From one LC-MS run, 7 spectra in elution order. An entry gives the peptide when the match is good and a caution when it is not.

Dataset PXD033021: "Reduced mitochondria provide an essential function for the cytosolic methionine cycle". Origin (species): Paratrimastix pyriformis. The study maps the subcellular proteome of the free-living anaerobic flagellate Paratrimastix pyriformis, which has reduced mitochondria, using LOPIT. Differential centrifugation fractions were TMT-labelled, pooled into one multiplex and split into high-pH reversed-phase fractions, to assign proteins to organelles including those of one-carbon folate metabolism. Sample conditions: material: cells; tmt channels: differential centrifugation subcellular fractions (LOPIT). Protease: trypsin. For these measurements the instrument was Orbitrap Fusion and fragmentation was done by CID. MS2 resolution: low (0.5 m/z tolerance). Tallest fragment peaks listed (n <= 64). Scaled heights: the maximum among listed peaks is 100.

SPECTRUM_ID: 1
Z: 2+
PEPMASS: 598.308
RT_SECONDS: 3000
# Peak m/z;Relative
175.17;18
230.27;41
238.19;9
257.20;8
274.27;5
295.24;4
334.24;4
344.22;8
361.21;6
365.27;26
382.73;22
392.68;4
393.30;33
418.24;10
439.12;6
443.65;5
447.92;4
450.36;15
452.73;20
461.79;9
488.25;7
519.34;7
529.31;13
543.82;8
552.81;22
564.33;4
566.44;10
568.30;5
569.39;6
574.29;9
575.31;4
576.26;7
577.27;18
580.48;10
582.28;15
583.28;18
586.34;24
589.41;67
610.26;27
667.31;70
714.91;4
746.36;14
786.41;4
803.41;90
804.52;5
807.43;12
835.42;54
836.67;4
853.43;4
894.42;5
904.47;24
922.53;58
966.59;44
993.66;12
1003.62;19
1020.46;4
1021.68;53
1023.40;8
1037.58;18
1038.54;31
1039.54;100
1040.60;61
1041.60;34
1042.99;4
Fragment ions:
175.17  y1
274.27  y2
361.21  y3
529.31  y5
586.34  y6
746.36  y7
803.41  y8
393.30  b1
450.36  b2
610.26  b3
667.31  b4
835.42  b6
922.53  b7
257.20  y2-NH3
344.22  y3-NH3
568.30  y6-H2O
569.39  y6-NH3
786.41  y8-NH3
904.47  b7-H2O
365.27  a1
582.28  a3
807.43  a6
894.42  a7
589.41  parent-H2O²⁺
804.52  y8 isotope
Assignment: [TMT6plex]-YGC[Carbamidomethyl]GPASVR
Probability correct: 0.99
Backbone bonds with an ion: 7 of 8
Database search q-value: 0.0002
Protein's organism: Paratrimastix pyriformis
Stretches of unproven order: P5-A6

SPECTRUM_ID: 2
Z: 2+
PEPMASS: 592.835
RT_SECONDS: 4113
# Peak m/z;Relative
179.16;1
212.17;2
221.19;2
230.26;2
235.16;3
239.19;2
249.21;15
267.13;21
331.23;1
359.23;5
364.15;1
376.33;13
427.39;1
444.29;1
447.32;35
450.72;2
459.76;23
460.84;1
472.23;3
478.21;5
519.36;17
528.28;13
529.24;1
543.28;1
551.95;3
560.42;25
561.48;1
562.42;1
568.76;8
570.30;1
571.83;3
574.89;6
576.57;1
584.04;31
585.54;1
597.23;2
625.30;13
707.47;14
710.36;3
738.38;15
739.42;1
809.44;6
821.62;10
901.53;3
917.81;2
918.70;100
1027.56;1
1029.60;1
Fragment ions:
376.33  y1
447.32  y2
560.42  y3
707.47  y4
821.62  y5
918.70  y6
459.76  y6²⁺
528.28  y7²⁺
267.13  b2
478.21  b4
625.30  b5
738.38  b6
809.44  b7
359.23  y1-NH3
901.53  y6-NH3
249.21  b2-H2O
239.19  a2
710.36  a6
584.04  parent-H2O²⁺
561.48  y3 isotope
739.42  b6 isotope
Assignment: [Acetyl]-SHPNFIAK[TMT6plex]
Probability correct: 0.99
Backbone bonds with an ion: 7 of 7
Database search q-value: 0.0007
Protein's organism: Paratrimastix pyriformis
Stretches of unproven order: none

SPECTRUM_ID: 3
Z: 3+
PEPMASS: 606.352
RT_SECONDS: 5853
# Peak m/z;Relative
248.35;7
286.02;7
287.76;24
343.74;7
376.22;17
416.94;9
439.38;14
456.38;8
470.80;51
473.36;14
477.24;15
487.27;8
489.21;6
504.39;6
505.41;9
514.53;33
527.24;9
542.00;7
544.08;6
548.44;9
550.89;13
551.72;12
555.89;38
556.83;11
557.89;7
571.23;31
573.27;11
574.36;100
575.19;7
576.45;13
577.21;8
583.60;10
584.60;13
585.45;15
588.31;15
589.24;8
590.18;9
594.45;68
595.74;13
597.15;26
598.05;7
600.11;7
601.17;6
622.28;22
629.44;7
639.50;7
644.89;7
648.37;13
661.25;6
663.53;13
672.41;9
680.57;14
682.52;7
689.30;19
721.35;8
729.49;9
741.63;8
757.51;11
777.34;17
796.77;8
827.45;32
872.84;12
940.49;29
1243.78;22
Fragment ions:
376.22  y1
477.24  y2
574.36  y3
287.76  y3²⁺
689.30  y4
439.38  y6²⁺
456.38  b2
585.45  b3
827.45  b5
940.49  b6
470.80  b6²⁺
514.53  b7²⁺
622.28  b9²⁺
721.35  b11²⁺
550.89  y8-H2O²⁺
505.41  b7-H2O²⁺
555.89  b8-H2O²⁺
672.41  y10-H2O²⁺ or y4-NH3
575.19  y3 isotope
Assignment: [TMT6plex]-LLENQISTDPTK[TMT6plex]
Probability correct: 0.99
Backbone bonds with an ion: 9 of 11
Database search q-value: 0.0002
Protein's organism: Paratrimastix pyriformis
Stretches of unproven order: L1-L2, N4-Q5

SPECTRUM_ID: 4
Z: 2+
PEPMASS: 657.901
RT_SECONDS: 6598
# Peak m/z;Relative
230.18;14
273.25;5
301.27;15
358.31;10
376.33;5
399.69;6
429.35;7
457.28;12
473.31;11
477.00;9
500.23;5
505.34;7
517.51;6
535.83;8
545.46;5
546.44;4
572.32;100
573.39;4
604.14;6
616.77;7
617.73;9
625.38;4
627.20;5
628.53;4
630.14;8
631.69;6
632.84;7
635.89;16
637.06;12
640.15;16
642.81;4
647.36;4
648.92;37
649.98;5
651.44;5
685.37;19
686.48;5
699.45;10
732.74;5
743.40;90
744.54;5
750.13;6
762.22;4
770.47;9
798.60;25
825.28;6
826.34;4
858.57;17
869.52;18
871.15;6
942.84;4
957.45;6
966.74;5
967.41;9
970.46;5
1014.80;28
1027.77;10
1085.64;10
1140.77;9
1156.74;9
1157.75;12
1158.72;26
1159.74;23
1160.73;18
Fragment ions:
517.51  y5
743.40  y7
858.57  y8
1014.80  y10
301.27  b1
358.31  b2
457.28  b3
572.32  b4
685.37  b5
798.60  b6
869.52  b7
970.46  b8
1027.77  b9
1140.77  b10
273.25  a1
648.92  parent-H2O²⁺
573.39  b4 isotope
686.48  b5 isotope
744.54  y7 isotope
Assignment: [TMT6plex]-AGVDLLATGLR
Probability correct: 0.99
Backbone bonds with an ion: 10 of 10
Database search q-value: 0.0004
Protein's organism: Paratrimastix pyriformis
Stretches of unproven order: none

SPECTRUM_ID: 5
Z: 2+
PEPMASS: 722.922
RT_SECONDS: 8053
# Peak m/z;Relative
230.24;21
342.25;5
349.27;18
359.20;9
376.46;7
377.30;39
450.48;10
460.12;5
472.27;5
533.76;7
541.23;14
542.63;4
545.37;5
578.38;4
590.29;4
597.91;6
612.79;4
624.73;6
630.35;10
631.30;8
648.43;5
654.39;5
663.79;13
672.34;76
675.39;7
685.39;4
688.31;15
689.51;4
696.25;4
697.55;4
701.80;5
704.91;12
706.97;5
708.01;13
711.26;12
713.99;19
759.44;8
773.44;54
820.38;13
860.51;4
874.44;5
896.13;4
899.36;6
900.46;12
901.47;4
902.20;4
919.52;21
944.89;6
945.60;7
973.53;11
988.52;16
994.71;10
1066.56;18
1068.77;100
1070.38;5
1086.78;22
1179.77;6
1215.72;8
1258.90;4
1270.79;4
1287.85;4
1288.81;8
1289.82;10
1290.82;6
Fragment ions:
359.20  y3
472.27  y4
672.34  y6
900.46  y8
1068.77  y10
377.30  b1
545.37  b3
773.44  b5
860.51  b6
973.53  b7
1086.78  b8
1270.79  b10
342.25  y3-NH3
654.39  y6-H2O
349.27  a1
630.35  a4
945.60  a7
713.99  parent-H2O²⁺
901.47  y8 isotope
Assignment: [TMT6plex]-FPAIDSLIPSR
Probability correct: 0.80
Lower-ranked matches: [TMT6plex]-FPALDSLLPSR (0.15)
The sequence fits with Ile and with Leu.

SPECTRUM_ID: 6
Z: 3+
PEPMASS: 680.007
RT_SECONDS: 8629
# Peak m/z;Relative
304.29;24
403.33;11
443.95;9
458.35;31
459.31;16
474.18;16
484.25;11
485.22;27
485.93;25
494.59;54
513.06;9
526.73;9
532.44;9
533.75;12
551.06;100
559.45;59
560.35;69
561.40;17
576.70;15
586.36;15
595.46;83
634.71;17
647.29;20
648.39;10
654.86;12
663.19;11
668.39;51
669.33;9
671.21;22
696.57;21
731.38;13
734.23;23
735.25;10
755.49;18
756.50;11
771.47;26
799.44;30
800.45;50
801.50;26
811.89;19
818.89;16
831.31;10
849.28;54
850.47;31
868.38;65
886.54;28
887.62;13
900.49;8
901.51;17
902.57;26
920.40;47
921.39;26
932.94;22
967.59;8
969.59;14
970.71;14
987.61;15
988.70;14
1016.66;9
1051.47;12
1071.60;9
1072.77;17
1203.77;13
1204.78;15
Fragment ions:
304.29  y2
403.33  y3
532.44  y4
647.29  y5
734.23  y6
849.28  y7
920.40  y8
1051.47  y9
576.70  y10²⁺
755.49  b5
886.54  b6
987.61  b7
595.46  b9²⁺
696.57  b11²⁺
868.38  b14²⁺
831.31  y7-H2O
969.59  b7-H2O
551.06  b8-H2O²⁺
648.39  y5 isotope
756.50  b5 isotope
850.47  y7 isotope
887.62  b6 isotope
921.39  y8 isotope
Assignment: [TMT6plex]-LILDAMTMADSDEVER
Probability correct: 0.99
Backbone bonds with an ion: 10 of 15
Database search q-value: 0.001
Protein's organism: Paratrimastix pyriformis
Stretches of unproven order: L1-A5, E15-R16

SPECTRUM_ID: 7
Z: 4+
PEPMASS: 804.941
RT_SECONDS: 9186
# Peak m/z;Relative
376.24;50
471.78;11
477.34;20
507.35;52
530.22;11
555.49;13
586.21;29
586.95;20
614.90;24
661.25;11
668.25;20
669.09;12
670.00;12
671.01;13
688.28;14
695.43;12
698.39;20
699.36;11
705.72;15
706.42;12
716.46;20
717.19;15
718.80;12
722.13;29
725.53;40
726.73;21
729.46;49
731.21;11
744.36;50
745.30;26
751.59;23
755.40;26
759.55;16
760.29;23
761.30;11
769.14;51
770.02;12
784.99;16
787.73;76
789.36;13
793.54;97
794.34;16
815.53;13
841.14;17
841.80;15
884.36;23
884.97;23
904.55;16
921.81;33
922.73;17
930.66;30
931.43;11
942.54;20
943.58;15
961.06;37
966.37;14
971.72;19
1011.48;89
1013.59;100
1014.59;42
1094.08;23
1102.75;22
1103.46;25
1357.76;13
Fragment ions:
586.21  y6
744.36  y8
815.53  y9
725.53  y17²⁺
769.14  y18²⁺
930.66  y21²⁺
1102.75  y24²⁺
698.39  b5
942.54  b7
1013.59  b8
507.35  b8²⁺
1357.76  b11
699.36  b5 isotope
745.30  y8 isotope
1014.59  b8 isotope
Assignment: [TMT6plex]-LLQGGPFAPSC[Carbamidomethyl]PLLSPPGAALGAAGTPGVASR
Probability correct: 0.90
Backbone bonds with an ion: 9 of 31
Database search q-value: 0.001
Protein's organism: Paratrimastix pyriformis
Stretches of unproven order: L1-G5, P6-F7, P9-C11, P12-L14, P16-A23, G25-T26, P27-R32